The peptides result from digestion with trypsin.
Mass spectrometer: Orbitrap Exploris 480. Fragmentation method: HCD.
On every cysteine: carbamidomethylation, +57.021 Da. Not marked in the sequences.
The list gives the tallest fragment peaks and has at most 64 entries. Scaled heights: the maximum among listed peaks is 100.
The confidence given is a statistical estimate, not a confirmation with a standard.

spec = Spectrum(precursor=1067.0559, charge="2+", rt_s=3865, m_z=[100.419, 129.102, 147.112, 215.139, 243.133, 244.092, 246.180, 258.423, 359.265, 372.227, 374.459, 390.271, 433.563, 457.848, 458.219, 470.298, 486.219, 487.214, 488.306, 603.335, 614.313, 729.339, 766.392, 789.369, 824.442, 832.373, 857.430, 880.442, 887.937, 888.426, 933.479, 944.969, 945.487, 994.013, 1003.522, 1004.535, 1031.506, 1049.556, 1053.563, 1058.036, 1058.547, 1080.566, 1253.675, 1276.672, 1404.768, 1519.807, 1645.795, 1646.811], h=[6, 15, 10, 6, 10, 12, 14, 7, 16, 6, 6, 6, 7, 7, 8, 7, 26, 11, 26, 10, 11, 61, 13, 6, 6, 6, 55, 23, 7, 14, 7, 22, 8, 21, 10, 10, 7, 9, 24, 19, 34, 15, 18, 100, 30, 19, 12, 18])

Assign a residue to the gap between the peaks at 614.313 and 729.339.
A residue mass of 115.027, that of aspartate (D), matches the observed gap of 115.026.

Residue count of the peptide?
Its length is 18 residues.

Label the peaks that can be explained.
y(11) = 1276.672 | b(6) = 729.339 | b(7) = 857.430 | precursor-NH3²⁺ = 1058.547 | y(12) = 1404.768 | y(4) = 488.306 | b(4) = 486.219 | b(9) = 1053.563 | y(7) = 880.442 | b(17)²⁺ = 994.013 | y(13) = 1519.807 | precursor-H2O²⁺ = 1058.036 | b(14) isotope = 1646.811 | b(11) = 1253.675 | y(3) = 359.265 | y(9) = 1080.566 | y(1)-H2O = 129.102 | y(2) = 246.180 | y(6) = 766.392 | internal-EN = 244.092 | b(14) = 1645.795 | b(5) = 614.313 | internal-NEKD = 487.214 | y(1) = 147.112 | b(2) = 243.133 | y(5) = 603.335 | b(15)²⁺ = 887.937 | y(4)-H2O = 470.298 | a(2) = 215.139 | y(14)²⁺ = 824.442

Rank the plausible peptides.
IENEKDKPVTVNYDELVK 0.99

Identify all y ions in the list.
y1, y2, y3, y4, y5, y6, y7, y9, y11, y12, y13 and y14.

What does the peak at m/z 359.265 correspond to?
The m/z 359.265 peak is y(3), meaning the last 3 residues (LVK), charge 1+.

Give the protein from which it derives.
Probable periplasmic binding protein of glycerol tranporter (pRL90080, Q1M8Q0, Rhizobium johnstonii), residues 552 to 569 (shared; other genes: 3).